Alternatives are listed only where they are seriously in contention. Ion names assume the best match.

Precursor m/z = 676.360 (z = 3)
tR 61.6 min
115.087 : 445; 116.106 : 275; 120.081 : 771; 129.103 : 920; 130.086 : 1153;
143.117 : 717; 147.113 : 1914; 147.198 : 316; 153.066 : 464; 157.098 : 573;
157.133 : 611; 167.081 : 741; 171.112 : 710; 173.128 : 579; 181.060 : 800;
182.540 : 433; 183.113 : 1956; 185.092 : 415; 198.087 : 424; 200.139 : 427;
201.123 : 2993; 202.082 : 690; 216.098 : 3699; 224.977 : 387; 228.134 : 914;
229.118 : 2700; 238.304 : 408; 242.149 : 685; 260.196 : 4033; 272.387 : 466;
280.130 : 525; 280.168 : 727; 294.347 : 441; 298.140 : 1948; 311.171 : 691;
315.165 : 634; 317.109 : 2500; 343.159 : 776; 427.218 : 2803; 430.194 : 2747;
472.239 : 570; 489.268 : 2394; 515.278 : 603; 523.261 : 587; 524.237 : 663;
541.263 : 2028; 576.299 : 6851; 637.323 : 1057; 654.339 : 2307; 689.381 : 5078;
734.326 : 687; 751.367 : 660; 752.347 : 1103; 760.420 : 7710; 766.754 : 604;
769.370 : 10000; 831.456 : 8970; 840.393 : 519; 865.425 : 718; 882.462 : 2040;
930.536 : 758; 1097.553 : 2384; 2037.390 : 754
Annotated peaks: b7+ at 769.370, y8+ at 831.456, y7+ at 760.420, y5+ at 576.299, y6+ at 689.381, y2+ at 260.196, internal SQ at 216.098, internal SL at 201.123, b4+ at 427.218, internal ISND at 430.194, internal LD at 229.118, internal SND at 317.109, y4+ at 489.268, b10+ at 1097.553, b6+ at 654.339, b8+ at 882.462, b5+ at 541.263, internal SL-H2O at 183.113, y1+ at 147.113, y1-NH3+ at 130.086, b7-NH3+ at 752.347, b6-NH3+ at 637.323, y1-H2O+ at 129.103, internal NL at 228.134, internal NLD at 343.159, y9+ at 930.536, b2-H2O+ at 167.081, b3-H2O+ at 280.168, b8-NH3+ at 865.425, internal VA-CO at 143.117, internal VA at 171.112, internal SN at 202.082, internal VAA at 242.149, b5-NH3+ at 524.237, b7-H2O+ at 751.367, internal SQV at 315.165, internal SL-CO at 173.128, a2+ at 157.098, y4-NH3+ at 472.239, internal NL-CO at 200.139, internal SQ-H2O at 198.087, b2+ at 185.092
ID: PSLENLDLSQVAAISNDLK (very strong, 99%)
PTMs: none
Chemical formula: C87H147N23O32
Explained intensity: 88%
Protein: Neurofilament light polypeptide (NEFL, P07196)
Residues: 66-84
Species: Homo sapiens

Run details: The material is from Homo sapiens. MS/MS fragmentation: HCD.